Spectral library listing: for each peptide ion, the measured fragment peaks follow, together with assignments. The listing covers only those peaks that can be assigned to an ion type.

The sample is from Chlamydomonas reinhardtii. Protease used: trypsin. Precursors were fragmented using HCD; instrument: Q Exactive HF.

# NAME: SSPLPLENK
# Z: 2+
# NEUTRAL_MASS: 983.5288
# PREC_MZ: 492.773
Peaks
600.335  100 = y5
147.076  31 = a2
175.071  17 = b2
129.102  16 = y1-H2O
300.671  14 = y5++
261.156  14 = y2
102.055  12 = immonium E
340.187  12 = PLE internal
254.114  11 = b3-H2O
810.472  11 = y7
147.113  9 = y1
390.201  9 = y3
713.421  8 = y6
372.186  7 = y3-H2O
130.086  6 = y1-NH3
357.214  5 = y6++
405.740  5 = y7++
How sure: 99%

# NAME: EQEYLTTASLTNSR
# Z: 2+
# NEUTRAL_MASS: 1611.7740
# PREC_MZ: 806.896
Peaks
950.489  100 = y9
240.098  96 = b2-H2O
369.141  73 = b3-H2O
849.443  53 = y8
1063.571  52 = y10
258.108  36 = b2
748.395  35 = y7
677.358  34 = y6
1226.640  24 = y11
387.150  23 = b3
136.076  22 = immonium Y
532.204  22 = b4-H2O
1355.671  18 = y12
102.056  16 = a1
241.081  15 = b2-NH3
477.242  15 = y4
262.150  13 = y2
590.321  12 = y5
293.113  11 = EY internal
175.119  9 = y1
How sure: 99%

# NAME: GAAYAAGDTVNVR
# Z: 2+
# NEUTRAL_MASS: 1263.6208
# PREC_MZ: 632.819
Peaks
136.076  100 = immonium Y
831.431  85 = y8
902.469  78 = y9
200.103  71 = b3
760.394  67 = y7
588.346  49 = y5
207.113  48 = AY-CO internal
235.108  37 = AY internal
175.119  35 = y1
129.066  24 = b2
335.171  17 = a4
101.071  15 = a2
1065.530  14 = y10
363.166  14 = b4
406.208  13 = a5
703.371  11 = y6
306.145  10 = AAY internal
885.445  10 = y9-NH3
434.200  10 = b5
371.204  9 = y3-NH3
How sure: 99%

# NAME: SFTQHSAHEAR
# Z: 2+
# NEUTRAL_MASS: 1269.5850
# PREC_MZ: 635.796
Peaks
207.113  100 = a2
807.385  85 = y7
670.326  84 = y6
246.156  72 = y2
110.072  67 = immonium H
175.119  63 = y1
235.108  52 = b2
404.196  38 = y7++
459.715  31 = y8-NH3++
583.294  30 = y5
518.750  27 = y9++
935.438  20 = y8
1036.497  20 = y9
512.257  19 = y4
375.200  16 = y3
101.072  16 = immonium Q
318.145  15 = b3-H2O
230.114  15 = TQ internal
626.797  12 = precursor-H2O++
459.223  12 = y8-H2O++
120.081  12 = immonium F
336.155  11 = b3
158.092  11 = y1-NH3
How sure: 90%